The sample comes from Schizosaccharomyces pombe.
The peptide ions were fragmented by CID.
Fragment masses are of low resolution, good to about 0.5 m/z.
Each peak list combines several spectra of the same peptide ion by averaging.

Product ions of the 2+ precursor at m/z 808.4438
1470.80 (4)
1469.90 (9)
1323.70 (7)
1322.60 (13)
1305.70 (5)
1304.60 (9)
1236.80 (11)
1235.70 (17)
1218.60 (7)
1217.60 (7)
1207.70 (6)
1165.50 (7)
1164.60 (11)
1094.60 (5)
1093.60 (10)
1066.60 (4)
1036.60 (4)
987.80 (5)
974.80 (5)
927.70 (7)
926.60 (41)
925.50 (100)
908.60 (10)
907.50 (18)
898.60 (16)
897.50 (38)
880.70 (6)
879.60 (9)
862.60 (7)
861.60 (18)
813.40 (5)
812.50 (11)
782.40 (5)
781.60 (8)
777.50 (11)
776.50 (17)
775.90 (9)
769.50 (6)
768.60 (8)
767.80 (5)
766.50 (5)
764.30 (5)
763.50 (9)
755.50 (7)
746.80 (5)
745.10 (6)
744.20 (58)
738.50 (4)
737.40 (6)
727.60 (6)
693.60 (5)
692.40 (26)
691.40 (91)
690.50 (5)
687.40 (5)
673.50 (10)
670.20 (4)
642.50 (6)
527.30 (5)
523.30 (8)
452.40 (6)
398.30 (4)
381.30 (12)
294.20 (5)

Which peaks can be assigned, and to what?
294.20 y2; 381.30 y3 or b3-H2O; 452.40 y4; 523.30 y5; 642.50 b5; 673.50 y7-H2O; 687.40 y13++; 691.40 y7; 692.40 y7 iso1; 737.40 b6-H2O; 744.20 y14++; 755.50 b6; 812.50 b7; 813.40 b7 iso1; 861.60 y9; 862.60 y9 iso1; 897.50 a8; 907.50 b8-H2O; 925.50 b8; 926.60 b8 iso1; 1093.60 b10; 1094.60 b10 iso1; 1164.60 b11; 1165.50 b11 iso1; 1207.70 a12; 1235.70 b12; 1236.80 b12 iso1; 1304.60 b13-H2O; 1322.60 b13; 1323.70 b13 iso1; 1469.90 b14 or y14-NH3

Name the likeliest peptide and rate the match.
  ELRENIGIPAAASFK - 99%

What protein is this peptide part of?
Bifunctional purine biosynthesis protein ade10 (ade10, O74928), residues 245 to 259.

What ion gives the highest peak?
At m/z 925.50 the ion is b8, which denotes the first 8 residues (ELRENIGI), charge 1+.

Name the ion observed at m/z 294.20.
m/z 294.20 is y2: the last 2 residues (FK), charge 1+.

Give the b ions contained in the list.
b5, b6, b7, b8, b10, b11, b12 and b13.